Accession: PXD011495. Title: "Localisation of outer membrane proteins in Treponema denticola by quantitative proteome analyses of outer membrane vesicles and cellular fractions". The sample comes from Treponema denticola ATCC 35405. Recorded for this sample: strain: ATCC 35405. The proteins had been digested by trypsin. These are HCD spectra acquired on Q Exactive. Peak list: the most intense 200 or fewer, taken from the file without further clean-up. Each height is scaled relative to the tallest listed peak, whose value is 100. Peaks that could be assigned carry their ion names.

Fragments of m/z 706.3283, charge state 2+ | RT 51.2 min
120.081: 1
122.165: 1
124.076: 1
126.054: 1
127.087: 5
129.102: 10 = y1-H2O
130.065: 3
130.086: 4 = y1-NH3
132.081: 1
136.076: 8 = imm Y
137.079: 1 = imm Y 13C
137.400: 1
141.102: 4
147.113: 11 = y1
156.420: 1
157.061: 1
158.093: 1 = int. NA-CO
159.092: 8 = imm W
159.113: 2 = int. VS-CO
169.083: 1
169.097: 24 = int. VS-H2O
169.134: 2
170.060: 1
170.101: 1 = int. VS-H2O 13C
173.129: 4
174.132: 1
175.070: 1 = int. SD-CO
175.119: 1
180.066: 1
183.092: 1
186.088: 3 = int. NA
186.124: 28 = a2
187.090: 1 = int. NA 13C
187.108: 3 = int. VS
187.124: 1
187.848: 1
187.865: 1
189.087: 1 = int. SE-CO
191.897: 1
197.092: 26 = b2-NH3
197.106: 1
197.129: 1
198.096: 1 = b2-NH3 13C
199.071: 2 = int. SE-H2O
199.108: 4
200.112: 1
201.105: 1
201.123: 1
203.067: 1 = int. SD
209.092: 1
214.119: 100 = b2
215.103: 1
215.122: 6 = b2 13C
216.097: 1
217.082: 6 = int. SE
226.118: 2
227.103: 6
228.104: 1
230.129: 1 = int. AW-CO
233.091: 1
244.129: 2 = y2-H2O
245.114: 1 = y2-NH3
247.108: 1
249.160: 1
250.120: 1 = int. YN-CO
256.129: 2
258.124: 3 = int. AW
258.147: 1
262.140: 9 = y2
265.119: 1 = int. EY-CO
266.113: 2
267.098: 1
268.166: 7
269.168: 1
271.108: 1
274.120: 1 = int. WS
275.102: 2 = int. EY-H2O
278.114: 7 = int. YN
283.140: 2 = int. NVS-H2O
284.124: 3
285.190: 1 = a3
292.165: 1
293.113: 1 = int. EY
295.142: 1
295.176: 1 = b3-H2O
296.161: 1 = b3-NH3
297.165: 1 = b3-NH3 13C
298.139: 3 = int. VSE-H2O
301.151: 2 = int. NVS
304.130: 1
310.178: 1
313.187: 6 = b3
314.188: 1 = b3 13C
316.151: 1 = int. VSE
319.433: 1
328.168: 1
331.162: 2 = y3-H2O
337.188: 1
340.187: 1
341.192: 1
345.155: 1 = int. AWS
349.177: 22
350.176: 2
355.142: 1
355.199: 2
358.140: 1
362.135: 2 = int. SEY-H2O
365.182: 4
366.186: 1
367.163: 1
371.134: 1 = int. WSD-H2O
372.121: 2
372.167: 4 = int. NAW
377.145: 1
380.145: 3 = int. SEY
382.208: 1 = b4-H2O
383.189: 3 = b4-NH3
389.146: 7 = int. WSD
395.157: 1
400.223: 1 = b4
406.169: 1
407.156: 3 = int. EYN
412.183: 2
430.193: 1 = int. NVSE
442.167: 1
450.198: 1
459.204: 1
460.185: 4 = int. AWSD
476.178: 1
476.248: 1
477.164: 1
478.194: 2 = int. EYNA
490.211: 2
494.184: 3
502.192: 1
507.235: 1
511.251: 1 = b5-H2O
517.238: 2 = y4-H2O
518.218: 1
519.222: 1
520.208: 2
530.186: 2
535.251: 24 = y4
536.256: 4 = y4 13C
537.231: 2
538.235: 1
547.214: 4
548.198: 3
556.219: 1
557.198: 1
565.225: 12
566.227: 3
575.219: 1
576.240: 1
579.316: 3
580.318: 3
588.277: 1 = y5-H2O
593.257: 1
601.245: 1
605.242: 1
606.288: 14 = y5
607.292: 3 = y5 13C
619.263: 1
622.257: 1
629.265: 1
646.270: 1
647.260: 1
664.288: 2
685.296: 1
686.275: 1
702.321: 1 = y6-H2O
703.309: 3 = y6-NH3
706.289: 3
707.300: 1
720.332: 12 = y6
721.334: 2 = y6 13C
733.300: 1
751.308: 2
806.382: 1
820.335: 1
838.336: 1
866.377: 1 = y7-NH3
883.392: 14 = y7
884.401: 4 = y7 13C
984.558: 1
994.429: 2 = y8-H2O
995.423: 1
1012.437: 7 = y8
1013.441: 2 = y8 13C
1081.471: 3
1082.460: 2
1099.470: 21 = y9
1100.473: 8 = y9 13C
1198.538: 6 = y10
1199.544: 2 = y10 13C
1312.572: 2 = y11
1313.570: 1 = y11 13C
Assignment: VNVSEYNAWSDK
Assignment confidence: 99%
Alternative assignments: -
Molecular formula: C62H90N16O22
Theoretical neutral mass: 1410.6416 Da
Error: +0.3 ppm
Explained intensity: 73%
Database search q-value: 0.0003
Taxon: Treponema denticola
Precursor neutral mass: 1410.642 Da
Stretches of unproven order: W9-S10